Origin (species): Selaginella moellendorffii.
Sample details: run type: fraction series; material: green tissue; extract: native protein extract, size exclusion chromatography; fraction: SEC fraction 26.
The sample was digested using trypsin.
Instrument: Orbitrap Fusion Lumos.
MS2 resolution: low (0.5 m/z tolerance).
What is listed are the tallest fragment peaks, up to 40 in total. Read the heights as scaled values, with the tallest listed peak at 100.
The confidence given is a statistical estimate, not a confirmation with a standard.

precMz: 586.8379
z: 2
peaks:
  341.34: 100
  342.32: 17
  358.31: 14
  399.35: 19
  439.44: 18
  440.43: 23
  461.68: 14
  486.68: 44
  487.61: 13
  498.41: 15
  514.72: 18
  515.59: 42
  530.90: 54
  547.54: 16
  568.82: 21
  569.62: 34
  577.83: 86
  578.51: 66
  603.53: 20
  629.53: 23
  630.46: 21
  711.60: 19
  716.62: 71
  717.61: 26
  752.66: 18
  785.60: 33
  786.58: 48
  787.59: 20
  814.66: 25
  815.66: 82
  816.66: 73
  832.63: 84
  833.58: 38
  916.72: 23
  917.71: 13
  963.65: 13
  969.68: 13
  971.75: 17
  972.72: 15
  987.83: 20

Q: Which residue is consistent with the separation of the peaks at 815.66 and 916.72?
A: It works out to 101.06, which fits threonine (T) (residue mass 101.05).

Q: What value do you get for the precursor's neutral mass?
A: 1171.661 Da, obtained as 2 × (m/z − 1.00728).

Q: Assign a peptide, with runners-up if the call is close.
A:
  ANATVIYVPPK, probability 99%

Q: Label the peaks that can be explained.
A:
y3+	341.34
b4+	358.31
b5-H2O+	439.44
y4+	440.43
p-H2O++	577.83
y5+	603.53
y6+	716.62
y6+ isotope	717.61
b8-H2O+	814.66
y7+	815.66
b8+	832.63
b8+ isotope	833.58
y8+	916.72
y8+ isotope	917.71
y9-H2O+	969.68
y9+	987.83

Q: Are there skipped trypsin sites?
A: None were missed.

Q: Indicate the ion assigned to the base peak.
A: It is y3+ at m/z 341.34: the last 3 residues (PPK), charge 1+.

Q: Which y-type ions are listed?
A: y3, y4, y5, y6, y7, y8 and y9.

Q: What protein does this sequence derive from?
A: CoA-binding domain-containing protein (SELMODRAFT_408824, D8RA29), residues 97 to 107; the same sequence is also encoded elsewhere (other genes: 1).